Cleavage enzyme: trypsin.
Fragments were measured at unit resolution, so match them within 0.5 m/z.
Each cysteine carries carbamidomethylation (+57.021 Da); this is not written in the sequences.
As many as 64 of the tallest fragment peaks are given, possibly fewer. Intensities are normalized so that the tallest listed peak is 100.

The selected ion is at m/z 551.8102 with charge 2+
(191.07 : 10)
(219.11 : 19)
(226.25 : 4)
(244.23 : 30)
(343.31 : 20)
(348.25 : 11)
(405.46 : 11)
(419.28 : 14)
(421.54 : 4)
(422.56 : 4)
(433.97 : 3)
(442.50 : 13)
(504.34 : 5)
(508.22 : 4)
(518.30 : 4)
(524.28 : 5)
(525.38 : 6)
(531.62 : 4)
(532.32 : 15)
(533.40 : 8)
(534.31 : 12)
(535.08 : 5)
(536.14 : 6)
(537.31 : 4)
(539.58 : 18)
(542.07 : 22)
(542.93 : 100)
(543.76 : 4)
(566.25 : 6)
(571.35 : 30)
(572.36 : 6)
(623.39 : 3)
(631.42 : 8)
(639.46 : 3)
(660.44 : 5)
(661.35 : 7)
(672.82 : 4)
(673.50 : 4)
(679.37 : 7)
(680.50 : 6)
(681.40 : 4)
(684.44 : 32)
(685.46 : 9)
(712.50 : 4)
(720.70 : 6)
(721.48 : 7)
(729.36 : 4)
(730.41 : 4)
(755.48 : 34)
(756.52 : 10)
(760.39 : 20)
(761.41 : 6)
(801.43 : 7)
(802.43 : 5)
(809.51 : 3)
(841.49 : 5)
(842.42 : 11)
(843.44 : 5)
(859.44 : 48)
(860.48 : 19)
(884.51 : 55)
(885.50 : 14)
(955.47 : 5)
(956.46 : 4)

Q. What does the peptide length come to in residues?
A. The peptide has 10 residues.

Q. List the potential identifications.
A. {"FAEALEVVPK": "very high"}

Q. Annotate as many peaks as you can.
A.
- a2, 191.07
- b2, 219.11
- y2-H2O, 226.25
- y2, 244.23
- y3, 343.31
- b3, 348.25
- b4, 419.28
- y4 or y8^2, 442.50
- a5, 504.34
- b5, 532.32
- precursor-H2O^2, 542.93
- y5, 571.35
- y5+i, 572.36
- b6, 661.35
- y6, 684.44
- y6+i, 685.46
- y7, 755.48
- y7+i, 756.52
- b7, 760.39
- b7+i, 761.41
- b8-H2O, 841.49
- b8, 859.44
- b8+i, 860.48
- y8, 884.51
- y8+i, 885.50
- y9, 955.47

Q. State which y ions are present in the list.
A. y2, y3, y5, y6, y7, y8 and y9.

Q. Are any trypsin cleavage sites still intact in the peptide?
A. There are none.

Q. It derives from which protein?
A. T-complex protein 1 subunit theta (CGI_10002375, K1R0S3), residues 661 to 670; the same sequence is also encoded elsewhere (other genes: 4).